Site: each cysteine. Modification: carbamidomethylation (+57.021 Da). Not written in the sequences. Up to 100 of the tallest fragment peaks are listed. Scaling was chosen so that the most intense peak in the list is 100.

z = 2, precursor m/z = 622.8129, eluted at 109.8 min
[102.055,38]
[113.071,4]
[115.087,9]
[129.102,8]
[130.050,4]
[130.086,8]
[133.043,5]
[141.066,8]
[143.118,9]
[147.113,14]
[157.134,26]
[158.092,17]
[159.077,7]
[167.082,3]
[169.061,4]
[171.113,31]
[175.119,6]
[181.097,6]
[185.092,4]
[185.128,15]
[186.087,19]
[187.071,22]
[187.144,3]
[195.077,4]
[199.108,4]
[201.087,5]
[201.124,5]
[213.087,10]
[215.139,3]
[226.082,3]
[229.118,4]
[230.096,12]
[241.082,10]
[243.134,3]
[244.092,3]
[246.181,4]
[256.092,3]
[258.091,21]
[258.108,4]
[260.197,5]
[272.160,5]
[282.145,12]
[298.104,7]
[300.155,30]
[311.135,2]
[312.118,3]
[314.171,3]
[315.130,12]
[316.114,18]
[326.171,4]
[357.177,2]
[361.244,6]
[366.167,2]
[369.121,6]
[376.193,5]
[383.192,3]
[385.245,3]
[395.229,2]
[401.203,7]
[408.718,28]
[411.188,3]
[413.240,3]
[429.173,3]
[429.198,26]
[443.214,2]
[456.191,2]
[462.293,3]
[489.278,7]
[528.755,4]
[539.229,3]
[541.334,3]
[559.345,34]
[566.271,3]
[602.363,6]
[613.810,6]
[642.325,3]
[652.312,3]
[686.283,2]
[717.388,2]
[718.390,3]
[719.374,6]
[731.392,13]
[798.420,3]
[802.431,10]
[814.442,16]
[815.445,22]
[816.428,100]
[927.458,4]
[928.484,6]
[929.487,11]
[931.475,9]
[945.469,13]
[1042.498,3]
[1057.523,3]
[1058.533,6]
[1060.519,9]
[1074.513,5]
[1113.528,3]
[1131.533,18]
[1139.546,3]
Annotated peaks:
mz,ion
147.113,y1 +K
260.197,y2 +L
361.244,y3 +T
462.293,y4 +T
559.345,y5 +P
719.374,y6 +C
816.428,y7 +P
408.718,y7^2
945.469,y8 +E
1074.513,y9 +E
1131.533,y10 +G
566.271,y10^2
171.113,b2 +LG
300.155,b3 +E
429.198,b4 +E
686.283,b6 +PC
129.102,y1-18
130.086,y1-17
541.334,y5-18
798.420,y7-18
927.458,y8-18
528.755,y9-18^2
1113.528,y10-18
282.145,b3-18
411.188,b4-18
143.118,a2
272.160,a3
401.203,a4
613.810,prec-18^2
159.077,int GE-28
169.061,int GE-18
181.097,int PT-18
187.071,int GE
187.144,int TL-28
199.108,int PT
215.139,int TL
230.096,int PC-28
258.091,int PC
298.104,int GEE-18
316.114,int GEE
413.240,int PTTL
456.191,int PCPT
102.055,imm. E
133.043,imm. C(cam)
Peptide call: LGEEPCPTTLK
Probability: 99%
Modifications: only the fixed ones | Intensity explained: 60% | Backbone bonds with an ion: 10 of 10 | Measured neutral mass: 1243.611 Da | Order not shown by the fragments: none

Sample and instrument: The sample was taken from Brugia malayi. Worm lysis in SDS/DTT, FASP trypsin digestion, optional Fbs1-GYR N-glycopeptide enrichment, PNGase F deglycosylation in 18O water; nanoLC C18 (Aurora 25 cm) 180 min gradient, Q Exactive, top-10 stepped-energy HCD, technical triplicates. Sample conditions: material: whole worms; time: adult male; treatment: PNGase F deglycosylation in 18O water; extract: total tryptic peptides (no enrichment). The digestion used trypsin. Instrument for these spectra: Q Exactive.